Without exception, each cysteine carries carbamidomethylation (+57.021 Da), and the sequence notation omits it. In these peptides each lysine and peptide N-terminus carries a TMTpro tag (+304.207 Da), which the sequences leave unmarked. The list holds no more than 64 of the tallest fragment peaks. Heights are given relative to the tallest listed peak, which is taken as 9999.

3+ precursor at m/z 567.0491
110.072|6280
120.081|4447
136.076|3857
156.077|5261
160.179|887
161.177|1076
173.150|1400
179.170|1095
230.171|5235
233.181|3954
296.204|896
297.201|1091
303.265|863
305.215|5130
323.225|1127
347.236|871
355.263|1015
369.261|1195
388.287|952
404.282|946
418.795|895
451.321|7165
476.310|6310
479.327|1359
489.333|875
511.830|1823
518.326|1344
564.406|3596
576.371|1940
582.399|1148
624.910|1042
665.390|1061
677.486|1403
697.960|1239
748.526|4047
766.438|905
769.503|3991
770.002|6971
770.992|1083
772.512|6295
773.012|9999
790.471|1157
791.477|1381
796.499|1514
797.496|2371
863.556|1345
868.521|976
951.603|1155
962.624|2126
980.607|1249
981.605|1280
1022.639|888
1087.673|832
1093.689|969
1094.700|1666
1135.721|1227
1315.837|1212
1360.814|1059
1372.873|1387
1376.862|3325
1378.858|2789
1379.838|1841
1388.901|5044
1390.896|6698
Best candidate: KVDALLK
Confidence: confident
Theoretical neutral mass: 1698.1225 Da
Intensity explained: 25%
From protein: CAP-Gly domain-containing linker protein 2 (CLIP2, Q9UDT6)
Protein's organism: Homo sapiens
Stretches of unproven order: none
Ions assigned: y1 451.321, y2 564.406, y3 677.486, y4 748.526, y5 863.556, y6 962.624, b1²⁺ 369.261, b2²⁺ 418.795, b3 951.603, b3²⁺ 476.310, b4 1022.639, b4²⁺ 511.830, b5 1135.721, b6²⁺ 624.910, intact tag 305.215

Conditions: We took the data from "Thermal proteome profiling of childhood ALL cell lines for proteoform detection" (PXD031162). Source species: Homo sapiens. Cells heated 3 min at 8 temperatures (41–63 °C), freeze-thaw lysis, soluble fraction digested with Lys-C/trypsin, TMTpro 16-plex labeled (two cell lines per set), HiRIEF fractionation (pI 3-10), nanoLC C18 on Q Exactive HF, DDA top5 HCD. Conditions of this sample: material: cells; health: childhood B cell precursor acute lymphoblastic leukemia; extract: soluble protein after heat treatment; fraction: 55. The enzyme used for digestion was trypsin. Spectra were acquired by HCD fragmentation; the instrument was Q Exactive HF.